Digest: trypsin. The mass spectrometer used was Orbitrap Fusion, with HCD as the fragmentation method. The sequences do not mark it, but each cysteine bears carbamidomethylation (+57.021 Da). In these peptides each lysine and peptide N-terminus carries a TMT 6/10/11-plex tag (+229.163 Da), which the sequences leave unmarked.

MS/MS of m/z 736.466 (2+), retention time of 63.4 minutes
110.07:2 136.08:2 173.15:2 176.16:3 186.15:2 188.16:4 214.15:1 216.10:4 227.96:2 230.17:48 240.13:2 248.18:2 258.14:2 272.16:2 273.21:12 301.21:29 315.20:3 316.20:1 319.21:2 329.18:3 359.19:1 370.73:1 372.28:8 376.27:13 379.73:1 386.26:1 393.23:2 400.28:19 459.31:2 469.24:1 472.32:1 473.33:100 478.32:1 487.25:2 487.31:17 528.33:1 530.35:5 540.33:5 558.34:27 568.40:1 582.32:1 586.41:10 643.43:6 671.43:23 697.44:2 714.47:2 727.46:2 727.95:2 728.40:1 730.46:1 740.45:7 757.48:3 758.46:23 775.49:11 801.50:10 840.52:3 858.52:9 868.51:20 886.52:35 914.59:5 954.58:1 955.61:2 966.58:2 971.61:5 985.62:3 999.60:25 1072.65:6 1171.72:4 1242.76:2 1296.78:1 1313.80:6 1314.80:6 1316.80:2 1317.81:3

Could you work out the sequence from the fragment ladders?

Precursor m/z 736.466, charge 2+, neutral mass 1470.917 Da.

y series read C-terminus first; origin at water plus a proton (19.018):
y1 376.27: +357.25 = K(+229.16)
y2 473.33: +97.06 = P
y3 586.41: +113.08 = L/I
y4 714.47: +128.06 = Q
y5 801.50: +87.03 = S
y6 914.59: +113.09 = L/I
y7 985.62: +71.03 = A
y8 1072.65: +87.03 = S
y9 1171.72: +99.07 = V
Step from the last y ion to MH+: 300.20 = A with the terminal +229.16

Start at 1.007 (a proton) and follow the b series from the N-terminus:
b1 301.21: +300.20 = A with the terminal +229.16
b2 400.28: +99.07 = V
b3 487.31: +87.03 = S
b4 558.34: +71.03 = A
b5 671.43: +113.09 = L/I
b6 758.46: +87.03 = S
b7 886.52: +128.06 = Q
b8 999.60: +113.08 = L/I
The gap from the last b ion to the whole peptide (MH+, less water) is 454.31, which corresponds to maybe K(+229.16) + P; order not shown

Match = AVSALSQIPK, mass (calc.) = 1470.918 Da. Telling L from I takes more than these masses.

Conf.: confident, 99%
Peak assignments: 216.10 = internal-SQ, 230.17 = whole tag, 240.13 = internal-VSA-H2O, 258.14 = internal-VSA, 272.16 = internal-SAL, 273.21 = a1, 301.21 = b1, 329.18 = internal-LSQ, 359.19 = internal-SALS, 372.28 = a2, 376.27 = y1, 400.28 = b2, 459.31 = a3, 473.33 = y2, 487.31 = b3, 530.35 = a4, 540.33 = b4-H2O, 558.34 = b4, 568.40 = y3-H2O, 586.41 = y3, 643.43 = a5, 671.43 = b5, 697.44 = y4-NH3, 714.47 = y4, 727.46 = p-H2O 2+, 727.95 = p-NH3 2+, 730.46 = a6, 740.45 = b6-H2O, 758.46 = b6, 801.50 = y5, 858.52 = a7, 868.51 = b7-H2O, 886.52 = b7, 914.59 = y6, 971.61 = a8, 985.62 = y7, 999.60 = b8, 1072.65 = y8, 1171.72 = y9